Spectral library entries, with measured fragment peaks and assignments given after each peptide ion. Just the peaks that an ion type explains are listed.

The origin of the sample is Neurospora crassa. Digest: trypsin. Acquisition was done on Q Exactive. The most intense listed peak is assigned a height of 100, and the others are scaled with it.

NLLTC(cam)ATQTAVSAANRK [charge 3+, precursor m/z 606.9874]
(129.103,16%) <y1-H2O>; (130.087,7%) <y1-NH3>; (133.043,9%) <imm. C(cam)>; (147.114,7%) <y1>; (200.140,100%) <a2>; (228.135,33%) <b2>; (262.086,13%) <int TC(cam)>; (315.112,7%) <int TC(cam)A-H2O>; (333.123,11%) <int TC(cam)A>; (341.219,17%) <b3>
(559.332,9%) <y5>; (646.364,43%) <y6>; (745.432,27%) <y7>; (816.466,22%) <y8>; (917.517,26%) <y9>; (1045.575,13%) <y10>; (1146.620,13%) <y11>
Certainty: near certain